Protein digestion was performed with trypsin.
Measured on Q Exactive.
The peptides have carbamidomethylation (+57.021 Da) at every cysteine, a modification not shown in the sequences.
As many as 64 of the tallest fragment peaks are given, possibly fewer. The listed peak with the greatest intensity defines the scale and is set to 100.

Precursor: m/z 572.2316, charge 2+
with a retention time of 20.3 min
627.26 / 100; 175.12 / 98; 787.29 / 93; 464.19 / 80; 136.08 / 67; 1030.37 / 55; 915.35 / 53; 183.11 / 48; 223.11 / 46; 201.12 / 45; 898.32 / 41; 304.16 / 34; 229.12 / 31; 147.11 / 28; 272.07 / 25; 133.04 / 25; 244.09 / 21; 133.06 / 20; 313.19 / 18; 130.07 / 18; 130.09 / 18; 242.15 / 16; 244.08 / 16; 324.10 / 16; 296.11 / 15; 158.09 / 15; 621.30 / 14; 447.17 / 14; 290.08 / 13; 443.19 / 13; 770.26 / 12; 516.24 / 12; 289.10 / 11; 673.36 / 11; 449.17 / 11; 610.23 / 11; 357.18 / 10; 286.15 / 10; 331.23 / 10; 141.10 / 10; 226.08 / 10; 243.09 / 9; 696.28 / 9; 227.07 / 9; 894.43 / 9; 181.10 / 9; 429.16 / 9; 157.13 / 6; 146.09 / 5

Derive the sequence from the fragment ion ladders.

The precursor m/z of 572.2316 at charge 2+ translates to a neutral mass of 1142.449 Da.

Stepping through the y ions from the C-terminus, beginning from water plus a proton (19.018):
y1 175.12: +156.10 = R
y2 304.16: +129.04 = E
y3 464.19: +160.03 = C(+57.02)
y4 627.26: +163.07 = Y
y5 787.29: +160.03 = C(+57.02)
y6 915.35: +128.06 = Q
y7 1030.37: +115.02 = D
Remaining mass between the last y ion and MH+: 113.09 = L/I

b fragments, read from the N-terminus, starting with one proton (1.007):
b2 229.12: +228.11 = possibly D + L/I, or E + V, or M + P (order not shown)
b3 357.18: +128.06 = Q

Calculated mass 1142.448 Da; matched peptide LDQCYCER. The ladders do not distinguish L from I.

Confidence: 0.99
Interpreted peaks:
mz,ion
175.12,y(1)
304.16,y(2)
464.19,y(3)
627.26,y(4)
787.29,y(5)
915.35,y(6)
1030.37,y(7)
229.12,b(2)
357.18,b(3)
158.09,y(1)-NH3
286.15,y(2)-H2O
447.17,y(3)-NH3
610.23,y(4)-NH3
770.26,y(5)-NH3
898.32,y(6)-NH3
449.17,y(6)-H2O++
201.12,a(2)
244.09,int. DQ
272.07,int. CE-H2O
289.10,int. QC
290.08,int. CE
296.11,int. CY-CO
324.10,int. CY
133.04,immonium C(cam)
136.08,immonium Y